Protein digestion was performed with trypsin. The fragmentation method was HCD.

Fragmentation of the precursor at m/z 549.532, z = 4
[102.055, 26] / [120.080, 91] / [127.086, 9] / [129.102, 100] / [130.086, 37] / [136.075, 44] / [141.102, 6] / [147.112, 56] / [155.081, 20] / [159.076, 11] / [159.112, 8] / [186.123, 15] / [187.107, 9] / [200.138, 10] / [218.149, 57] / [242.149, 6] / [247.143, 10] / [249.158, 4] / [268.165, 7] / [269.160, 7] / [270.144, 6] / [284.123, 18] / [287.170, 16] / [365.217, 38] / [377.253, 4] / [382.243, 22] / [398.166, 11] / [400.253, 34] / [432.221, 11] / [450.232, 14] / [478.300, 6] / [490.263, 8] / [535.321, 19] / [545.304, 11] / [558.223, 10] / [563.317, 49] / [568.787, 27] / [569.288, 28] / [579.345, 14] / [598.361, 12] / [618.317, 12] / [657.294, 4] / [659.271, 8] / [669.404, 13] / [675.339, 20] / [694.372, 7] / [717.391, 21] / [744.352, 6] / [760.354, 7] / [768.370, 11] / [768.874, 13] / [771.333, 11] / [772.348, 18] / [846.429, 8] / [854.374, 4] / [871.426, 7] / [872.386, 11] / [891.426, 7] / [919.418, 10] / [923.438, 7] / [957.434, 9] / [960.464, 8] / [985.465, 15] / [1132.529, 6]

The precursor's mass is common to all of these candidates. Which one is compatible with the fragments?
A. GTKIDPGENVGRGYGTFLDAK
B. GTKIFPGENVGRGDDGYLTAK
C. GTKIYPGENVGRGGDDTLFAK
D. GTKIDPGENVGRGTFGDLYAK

Answer: C (GTKIYPGENVGRGGDDTLFAK).

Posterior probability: 99%
Labelled peaks: imm(E) at 102.055 | imm(F) at 120.080 | internal PG-CO at 127.086 | y1-H2O at 129.102 | y1-NH3 at 130.086 | imm(Y) at 136.075 | y1 at 147.112 | internal PG at 155.081 | b2 at 159.076 | y2-H2O at 200.138 | y2 at 218.149 | b3-H2O at 269.160 | b3-NH3 at 270.144 | internal PGE at 284.123 | b3 at 287.170 | y3 at 365.217 | b4-H2O at 382.243 | internal PGEN at 398.166 | b4 at 400.253 | y4 at 478.300 | a5 at 535.321 | b5-H2O at 545.304 | b5 at 563.317 | y11 2+ at 568.787 | y11 2+ M+1 at 569.288 | y5 at 579.345 | y12 2+ at 618.317 | y13 2+ at 675.339 | y6 at 694.372 | b7 at 717.391 | y15 2+ at 768.370 | y15 2+ M+1 at 768.874 | b8 at 846.429 | y9 at 923.438 | b9 at 960.464